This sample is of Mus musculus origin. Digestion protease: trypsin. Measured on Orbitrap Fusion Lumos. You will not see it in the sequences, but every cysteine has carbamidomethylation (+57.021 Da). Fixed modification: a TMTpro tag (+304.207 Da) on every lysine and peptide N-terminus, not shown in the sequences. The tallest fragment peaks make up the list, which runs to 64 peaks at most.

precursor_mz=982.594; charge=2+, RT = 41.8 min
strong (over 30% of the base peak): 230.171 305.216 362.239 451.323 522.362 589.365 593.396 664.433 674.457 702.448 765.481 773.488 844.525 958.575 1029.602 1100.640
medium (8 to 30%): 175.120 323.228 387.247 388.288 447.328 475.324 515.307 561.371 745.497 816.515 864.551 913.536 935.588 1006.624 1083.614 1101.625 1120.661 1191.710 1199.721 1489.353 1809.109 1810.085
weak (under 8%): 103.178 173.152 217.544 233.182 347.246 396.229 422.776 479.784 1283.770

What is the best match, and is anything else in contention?
GLNLAANAAVTAAAK
Probability correct: 99%
Not ruled out: none close

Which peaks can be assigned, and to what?
whole tag = 305.216, b1 = 362.239, a2 = 447.328, y1 = 451.323, b2 = 475.324, y2 = 522.362, a3 = 561.371, b3 = 589.365, y3 = 593.396, y4 = 664.433, a4 = 674.457, b4 = 702.448, a5 = 745.497, y5 = 765.481, b5 = 773.488, b6 = 844.525, y6 = 864.551, y7 = 935.588, b7 = 958.575, y8 = 1006.624, b8 = 1029.602, b9-NH3 = 1083.614, b9 = 1100.640, y9 = 1120.661, y10 = 1191.710, b10 = 1199.721

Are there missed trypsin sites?
Zero.

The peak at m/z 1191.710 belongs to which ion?
Identity of m/z 1191.710: y10 - the last 10 residues (ANAAVTAAAK), charge 1+.